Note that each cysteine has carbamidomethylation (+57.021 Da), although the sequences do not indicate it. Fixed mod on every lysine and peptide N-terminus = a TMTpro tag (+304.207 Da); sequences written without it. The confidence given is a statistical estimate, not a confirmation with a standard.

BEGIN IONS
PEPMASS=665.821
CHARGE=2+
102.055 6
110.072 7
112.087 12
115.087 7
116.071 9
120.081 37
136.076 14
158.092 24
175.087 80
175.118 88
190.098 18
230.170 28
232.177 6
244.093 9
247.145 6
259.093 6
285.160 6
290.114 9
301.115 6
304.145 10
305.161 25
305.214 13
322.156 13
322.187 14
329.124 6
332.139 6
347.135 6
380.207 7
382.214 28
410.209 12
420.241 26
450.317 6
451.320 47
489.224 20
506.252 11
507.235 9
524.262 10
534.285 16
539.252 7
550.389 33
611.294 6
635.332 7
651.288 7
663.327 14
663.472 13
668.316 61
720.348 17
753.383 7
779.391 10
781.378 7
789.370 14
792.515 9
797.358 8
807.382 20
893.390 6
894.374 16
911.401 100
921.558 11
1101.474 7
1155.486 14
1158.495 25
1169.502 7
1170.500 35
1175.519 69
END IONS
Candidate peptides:
  DNEGSW[+15.9949]FR 90%
PTMs: oxidation on W6; Formula: C52[13C]7H84N14[15N]2O19; Intensity explained: 51%; Backbone bonds with an ion: 7 of 7; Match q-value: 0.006; Protein match: Protein NipSnap homolog 1 (NIPSNAP1, Q9BPW8); Residues: 38-45; Organism: Homo sapiens
Fragment annotation: y7 (911.40) | y1 (175.12) | y5 (668.32) | immonium F (120.08) | b1 (420.24) | y2-17 (305.16) | y1-17 (158.09) | b5 (807.38) | b4 (720.35) | b2 (534.29) | y7-17 (894.37) | y2 (322.19) | b3 (663.33) | b5-18 (789.37) | cleaved tag (305.21) | immonium R-17 (112.09) | y3-18 (506.25) | a5 (779.39) | y3 (524.26) | internal-NE (244.09) | y3-17 (507.24) | internal-SW[+15.9949] (290.11) | y6 (797.36) | a3 (635.33) | y5-17 (651.29) | y7-18 (893.39) | internal-NEG (301.12) | y4 (611.29) | immonium E (102.06) | internal-GSW[+15.9949]-18 (329.12) | internal-GSW[+15.9949] (347.14)

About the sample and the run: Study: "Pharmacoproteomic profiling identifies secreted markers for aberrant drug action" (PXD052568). Organism of origin: Homo sapiens. Sample conditions: strain: HepaRG. Digest: trypsin.